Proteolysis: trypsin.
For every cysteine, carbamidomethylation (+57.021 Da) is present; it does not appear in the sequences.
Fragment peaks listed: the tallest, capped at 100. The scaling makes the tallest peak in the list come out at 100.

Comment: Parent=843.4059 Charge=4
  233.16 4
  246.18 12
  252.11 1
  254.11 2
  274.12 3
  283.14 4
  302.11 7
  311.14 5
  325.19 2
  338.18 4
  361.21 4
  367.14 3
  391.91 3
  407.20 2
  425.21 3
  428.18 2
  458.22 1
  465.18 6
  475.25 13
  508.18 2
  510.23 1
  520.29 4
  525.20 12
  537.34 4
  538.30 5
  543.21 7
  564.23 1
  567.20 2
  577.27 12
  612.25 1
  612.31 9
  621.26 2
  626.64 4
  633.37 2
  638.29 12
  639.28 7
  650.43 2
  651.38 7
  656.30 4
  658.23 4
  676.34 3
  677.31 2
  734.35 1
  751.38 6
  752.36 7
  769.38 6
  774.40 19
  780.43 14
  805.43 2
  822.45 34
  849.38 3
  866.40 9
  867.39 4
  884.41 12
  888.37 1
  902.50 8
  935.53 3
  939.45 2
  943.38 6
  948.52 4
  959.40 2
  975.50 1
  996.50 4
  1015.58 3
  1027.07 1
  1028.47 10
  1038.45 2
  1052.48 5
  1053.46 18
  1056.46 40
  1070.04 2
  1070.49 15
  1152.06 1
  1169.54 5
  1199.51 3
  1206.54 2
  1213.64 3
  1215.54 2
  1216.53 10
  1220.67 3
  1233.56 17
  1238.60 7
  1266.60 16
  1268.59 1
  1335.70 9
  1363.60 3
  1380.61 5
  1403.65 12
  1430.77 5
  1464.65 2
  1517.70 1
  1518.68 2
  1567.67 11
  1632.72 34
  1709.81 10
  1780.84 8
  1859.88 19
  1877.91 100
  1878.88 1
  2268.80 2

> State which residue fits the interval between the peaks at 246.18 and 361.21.
gap=115.03; residue=aspartate (D); residue mass=115.03

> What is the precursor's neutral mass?
Take the m/z, subtract 1.00728, multiply what remains by 4, and you get 3369.594 Da.

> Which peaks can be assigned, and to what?
246.18 = y2 +VK | 361.21 = y3 +D | 475.25 = y4 +N | 612.31 = y5 +H | 822.45 = y7 +PL | 935.53 = y8 +I | 1220.67 = y10 +RE | 1335.70 = y11 +D | 1709.81 = y15 | 1780.84 = y16 +A | 1877.91 = y17 +P | 939.45 = y17^2 | 626.64 = y17^3 | 656.30 = b6 | 769.38 = b7 +I | 884.41 = b8 +D | 1070.49 = b9 +W | 1233.56 = b10 +Y | 1380.61 = b11 +F | 458.22 = y4-17 | 805.43 = y7-17 | 1859.88 = y17-18 | 525.20 = b5-18 | 638.29 = b6-18 | 639.28 = b6-17 | 751.38 = b7-18 | 752.36 = b7-17 | 866.40 = b8-18 | 1052.48 = b9-18 | 1053.46 = b9-17 | 1215.54 = b10-18 | 1216.53 = b10-17 | 1363.60 = b11-17 | 252.11 = int HN | 274.12 = int DW-28 | 283.14 = int YF-28 | 302.11 = int DW | 311.14 = int YF | 367.14 = int HND | 428.18 = int PAGSD | 465.18 = int DWY | 543.21 = int PAGSDD | 577.27 = int PLHND | 612.25 = int DWYF | 676.34 = int PLHNDV

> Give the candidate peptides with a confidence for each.
1. ENGNQLIDWYFIPAGSDDDREIPLHNDVK (99%)
Likely interfering peptide: SHISLLEPAPSSYELPKPLTPSPINISSQLIKPSLDQSK/5 at m/z 843.26, with 338.18 = b3 | 425.21 = b4 | 538.30 = b5 | 651.38 = b6 | 774.40 = y7 | 780.43 = b7 | 902.50 = y8 | 948.52 = b9 | 1015.58 = y9